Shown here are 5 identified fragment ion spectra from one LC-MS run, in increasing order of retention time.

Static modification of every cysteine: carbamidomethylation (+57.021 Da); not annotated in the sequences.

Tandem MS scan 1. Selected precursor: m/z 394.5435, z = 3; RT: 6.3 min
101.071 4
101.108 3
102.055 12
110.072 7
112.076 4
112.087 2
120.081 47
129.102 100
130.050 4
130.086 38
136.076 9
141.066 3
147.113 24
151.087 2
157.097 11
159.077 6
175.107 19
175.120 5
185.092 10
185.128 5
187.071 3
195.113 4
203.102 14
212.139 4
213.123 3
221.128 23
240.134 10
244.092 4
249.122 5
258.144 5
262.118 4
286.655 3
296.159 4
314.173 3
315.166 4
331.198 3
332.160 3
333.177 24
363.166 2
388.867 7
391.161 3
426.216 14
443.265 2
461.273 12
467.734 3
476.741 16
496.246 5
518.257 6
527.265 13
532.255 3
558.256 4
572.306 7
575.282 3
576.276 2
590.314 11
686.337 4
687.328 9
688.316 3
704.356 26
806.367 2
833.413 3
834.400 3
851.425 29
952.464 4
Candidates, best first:
- KTTFNEKGEK	high
Matched intensity: 86%
Fragment matches: 129.102 (y1-H2O); 120.081 (immonium F); 130.086 (y1-NH3); 851.425 (y7); 704.356 (y6); 147.113 (y1); 333.177 (y3); 221.128 (internal-TF-CO); 175.107 (internal-TT-CO); 476.741 (y8++); 426.216 (y7++); 203.102 (internal-TT); 527.265 (y9++); 461.273 (y4); 102.055 (immonium E); 157.097 (b3-H2O++); 590.314 (y5); 185.092 (internal-TT-H2O); 687.328 (y6-NH3); 388.867 (parent-NH3+++); 572.306 (y5-H2O); 159.077 (internal-GE-CO); 518.257 (b9++); 258.144 (y2-H2O); 249.122 (internal-TF); 244.092 (internal-NE); 315.166 (y3-H2O); 212.139 (b2-H2O); 262.118 (internal-FN); 187.071 (internal-GE); 286.655 (y5-H2O++); 331.198 (b3); 833.413 (y7-H2O); 213.123 (b2-NH3); 575.282 (b5-NH3); 834.400 (y7-NH3); 101.108 (a1); 391.161 (internal-FNE); 314.173 (b3-NH3); 467.734 (y8-H2O++); 363.166 (internal-TFN); 443.265 (y4-H2O)

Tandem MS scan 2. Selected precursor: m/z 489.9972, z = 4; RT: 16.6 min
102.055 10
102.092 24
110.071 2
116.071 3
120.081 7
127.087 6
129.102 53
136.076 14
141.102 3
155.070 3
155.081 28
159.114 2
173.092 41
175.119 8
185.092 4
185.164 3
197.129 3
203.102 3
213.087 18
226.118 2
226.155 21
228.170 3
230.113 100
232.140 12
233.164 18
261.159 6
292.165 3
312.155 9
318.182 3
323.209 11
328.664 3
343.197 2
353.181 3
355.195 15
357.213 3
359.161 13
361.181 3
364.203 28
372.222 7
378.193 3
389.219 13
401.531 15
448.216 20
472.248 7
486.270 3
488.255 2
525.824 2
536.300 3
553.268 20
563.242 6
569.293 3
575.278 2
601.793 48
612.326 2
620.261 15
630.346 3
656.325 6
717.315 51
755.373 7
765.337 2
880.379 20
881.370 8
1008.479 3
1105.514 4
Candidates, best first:
- PDVKESVPPKYPGDSEGR	high
Matched intensity: 43%
Fragment matches: 717.315 (y7); 601.793 (y11++); 448.216 (y4); 880.379 (y8); 553.268 (y10++); 213.087 (b2); 401.531 (y11+++); 620.261 (y6); 136.076 (immonium Y); 359.161 (y7++); 389.219 (internal-PKY); 232.140 (y2); 323.209 (internal-PPK); 102.055 (immonium E); 312.155 (b3); 175.119 (y1); 656.325 (b6); 563.242 (y5); 185.092 (a2); 328.664 (b6++); 357.213 (internal-VKE); 1008.479 (y9); 569.293 (b5); 361.181 (y3); 486.270 (internal-PPKY); 343.197 (internal-DVK)

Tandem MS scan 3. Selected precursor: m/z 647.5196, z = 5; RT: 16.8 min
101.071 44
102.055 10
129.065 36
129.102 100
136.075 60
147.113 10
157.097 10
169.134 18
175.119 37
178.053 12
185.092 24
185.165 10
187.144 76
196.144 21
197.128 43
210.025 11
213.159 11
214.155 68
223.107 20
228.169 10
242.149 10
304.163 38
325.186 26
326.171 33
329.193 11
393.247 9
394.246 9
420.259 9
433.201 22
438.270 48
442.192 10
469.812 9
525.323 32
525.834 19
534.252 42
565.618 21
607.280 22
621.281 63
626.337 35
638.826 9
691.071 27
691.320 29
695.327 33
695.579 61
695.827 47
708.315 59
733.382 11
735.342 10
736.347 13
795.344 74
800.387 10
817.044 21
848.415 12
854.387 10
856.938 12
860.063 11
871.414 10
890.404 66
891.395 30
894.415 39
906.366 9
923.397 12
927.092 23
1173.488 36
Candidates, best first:
- QITIPSQEQEHSQKANKISYQSSSTEER	fairly high
Matched intensity: 44%
Fragment matches: 795.344 (y7); 214.155 (a2); 621.281 (y5); 136.075 (immonium Y); 708.315 (y6); 438.270 (b4-H2O); 101.071 (a1); 534.252 (y4); 894.415 (y23+++); 304.163 (y2); 175.119 (y1); 1173.488 (y10); 326.171 (b3-NH3); 325.186 (b3-H2O); 185.092 (internal-PS); 433.201 (y3); 923.397 (y8); 442.192 (internal-PSQE); 157.097 (internal-PS-CO); 242.149 (b2); 800.387 (y14++); 102.055 (immonium E); 906.366 (y8-NH3)

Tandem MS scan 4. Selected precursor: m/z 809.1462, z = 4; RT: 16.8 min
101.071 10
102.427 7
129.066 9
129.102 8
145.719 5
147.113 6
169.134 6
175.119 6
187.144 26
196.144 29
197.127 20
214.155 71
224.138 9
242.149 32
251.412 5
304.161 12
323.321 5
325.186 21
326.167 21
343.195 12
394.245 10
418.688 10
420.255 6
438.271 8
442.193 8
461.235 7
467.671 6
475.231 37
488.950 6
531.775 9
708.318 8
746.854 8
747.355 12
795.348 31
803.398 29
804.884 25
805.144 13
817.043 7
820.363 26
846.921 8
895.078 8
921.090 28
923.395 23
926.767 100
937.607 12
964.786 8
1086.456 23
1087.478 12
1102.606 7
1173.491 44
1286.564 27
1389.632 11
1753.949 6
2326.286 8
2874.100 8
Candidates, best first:
- QITIPSQEQEHSQKANKISYQSSSTEER	fairly high
Matched intensity: 55%
Fragment matches: 926.767 (y24+++); 214.155 (a2); 1173.491 (y10); 242.149 (b2); 795.348 (y7); 1286.564 (y11); 804.884 (parent-NH3++++); 923.395 (y8); 1086.456 (y9); 325.186 (b3-H2O); 326.167 (b3-NH3); 304.161 (y2); 343.195 (b3); 1389.632 (y24++); 101.071 (a1); 224.138 (b2-H2O); 442.193 (internal-PSQE); 438.271 (b4-H2O); 708.318 (y6); 175.119 (y1)

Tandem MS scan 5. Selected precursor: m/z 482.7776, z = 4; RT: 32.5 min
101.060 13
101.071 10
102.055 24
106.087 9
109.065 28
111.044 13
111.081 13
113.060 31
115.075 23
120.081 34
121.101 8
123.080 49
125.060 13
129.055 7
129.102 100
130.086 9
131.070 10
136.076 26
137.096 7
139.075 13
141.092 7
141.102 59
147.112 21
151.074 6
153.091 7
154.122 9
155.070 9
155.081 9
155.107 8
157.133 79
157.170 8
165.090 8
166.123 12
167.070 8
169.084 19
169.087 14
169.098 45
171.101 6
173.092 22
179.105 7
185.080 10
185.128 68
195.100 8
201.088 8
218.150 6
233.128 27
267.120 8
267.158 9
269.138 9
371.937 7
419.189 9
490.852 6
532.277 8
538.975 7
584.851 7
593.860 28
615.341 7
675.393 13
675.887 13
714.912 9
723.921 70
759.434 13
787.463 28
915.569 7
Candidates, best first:
- LAQ(deam)PAPYSAIKEAVKAAAK	fairly high
Matched intensity: 45%
Fragment matches: 129.102 (y1-H2O); 157.133 (a2); 723.921 (y14++); 185.128 (b2); 593.860 (y12++); 787.463 (y8); 136.076 (immonium Y); 102.055 (immonium E); 147.112 (y1); 675.393 (y13++); 759.434 (y15++); 419.189 (internal-APYS); 714.912 (y14-H2O++); 130.086 (y1-NH3); 532.277 (internal-PYSAI); 915.569 (y9); 538.975 (y16+++); 584.851 (y12-H2O++); 218.150 (y2)

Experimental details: The sample was taken from Homo sapiens. Part of the Human Proteome Project chromosome-centric effort to find missing proteins in ejaculated human spermatozoa. Sperm proteins were fractionated and analysed by shotgun LC-MS/MS, with candidate missing proteins validated by targeted LC-SRM and antibody-based methods. Sample details: material: ejaculated spermatozoa. The proteins underwent trypsin digestion. Fragmentation type: HCD.